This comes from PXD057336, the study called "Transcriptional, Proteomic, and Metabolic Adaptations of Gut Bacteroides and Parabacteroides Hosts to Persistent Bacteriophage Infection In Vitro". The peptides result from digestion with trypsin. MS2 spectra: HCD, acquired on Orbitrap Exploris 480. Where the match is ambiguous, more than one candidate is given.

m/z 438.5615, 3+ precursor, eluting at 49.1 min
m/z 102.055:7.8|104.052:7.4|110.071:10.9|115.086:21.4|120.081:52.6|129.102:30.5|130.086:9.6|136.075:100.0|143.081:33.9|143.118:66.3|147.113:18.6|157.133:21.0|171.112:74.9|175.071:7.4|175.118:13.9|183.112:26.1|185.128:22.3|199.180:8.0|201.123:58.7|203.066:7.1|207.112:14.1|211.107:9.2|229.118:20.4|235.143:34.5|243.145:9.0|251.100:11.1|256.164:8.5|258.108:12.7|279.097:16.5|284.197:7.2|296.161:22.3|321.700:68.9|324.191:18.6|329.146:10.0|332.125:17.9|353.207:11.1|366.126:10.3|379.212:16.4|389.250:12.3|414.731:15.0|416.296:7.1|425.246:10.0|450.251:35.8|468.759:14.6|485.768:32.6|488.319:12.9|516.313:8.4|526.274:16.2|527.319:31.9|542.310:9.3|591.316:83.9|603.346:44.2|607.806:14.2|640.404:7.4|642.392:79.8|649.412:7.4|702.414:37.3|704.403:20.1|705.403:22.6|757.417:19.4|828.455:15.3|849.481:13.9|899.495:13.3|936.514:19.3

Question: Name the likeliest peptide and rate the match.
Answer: VYDSFVDVNKK (99%)

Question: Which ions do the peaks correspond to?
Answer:
y1	147.113
y3	389.250
y4	488.319
y5	603.346
y6	702.414
y7	849.481
y7++	425.246
y8	936.514
y8++	468.759
y9++	526.274
y10++	607.806
y1-H2O	129.102
y1-NH3	130.086
a2	235.143
internal DVN	329.146
internal YDS	366.126
F immonium	120.081
Y immonium	136.075

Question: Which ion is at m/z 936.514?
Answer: That peak, m/z 936.514, is y8: the last 8 residues (SFVDVNKK), charge 1+.

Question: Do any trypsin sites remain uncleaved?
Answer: Cleavage did not occur after K10; the total is 1.

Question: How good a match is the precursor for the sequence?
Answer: theoretical_mz=438.5627; error=-2.8 ppm.